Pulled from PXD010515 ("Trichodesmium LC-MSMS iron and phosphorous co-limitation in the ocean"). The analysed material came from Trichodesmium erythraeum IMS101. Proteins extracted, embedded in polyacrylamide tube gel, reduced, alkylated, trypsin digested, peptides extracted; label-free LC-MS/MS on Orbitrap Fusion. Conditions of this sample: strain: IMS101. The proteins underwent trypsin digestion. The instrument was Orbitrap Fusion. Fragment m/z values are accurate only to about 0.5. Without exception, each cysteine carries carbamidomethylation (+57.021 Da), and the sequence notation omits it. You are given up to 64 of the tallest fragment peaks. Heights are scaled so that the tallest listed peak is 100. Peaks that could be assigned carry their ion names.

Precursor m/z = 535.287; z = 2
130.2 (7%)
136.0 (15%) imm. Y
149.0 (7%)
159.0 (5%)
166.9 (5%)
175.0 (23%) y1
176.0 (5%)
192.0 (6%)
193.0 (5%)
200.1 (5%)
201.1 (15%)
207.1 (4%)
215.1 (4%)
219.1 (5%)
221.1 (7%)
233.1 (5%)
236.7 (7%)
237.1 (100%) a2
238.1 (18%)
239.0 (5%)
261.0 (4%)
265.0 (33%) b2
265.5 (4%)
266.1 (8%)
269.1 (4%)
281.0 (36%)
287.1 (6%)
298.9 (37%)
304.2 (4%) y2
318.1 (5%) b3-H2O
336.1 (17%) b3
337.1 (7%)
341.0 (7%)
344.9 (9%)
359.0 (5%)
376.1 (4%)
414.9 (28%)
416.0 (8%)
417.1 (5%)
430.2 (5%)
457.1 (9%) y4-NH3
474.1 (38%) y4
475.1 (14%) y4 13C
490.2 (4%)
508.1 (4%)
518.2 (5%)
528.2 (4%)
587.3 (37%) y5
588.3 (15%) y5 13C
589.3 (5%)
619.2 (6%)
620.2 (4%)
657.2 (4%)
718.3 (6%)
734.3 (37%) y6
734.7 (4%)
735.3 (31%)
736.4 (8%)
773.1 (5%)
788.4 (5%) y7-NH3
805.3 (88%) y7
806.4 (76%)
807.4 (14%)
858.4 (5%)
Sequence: TYAFIGLER
Chance of being right: 99%
Alternative assignments: none
Modified residues: none; Formula: C50H76N12O14; Backbone bonds with an ion: 6 of 8; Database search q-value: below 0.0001; Precursor neutral mass: 1068.559 Da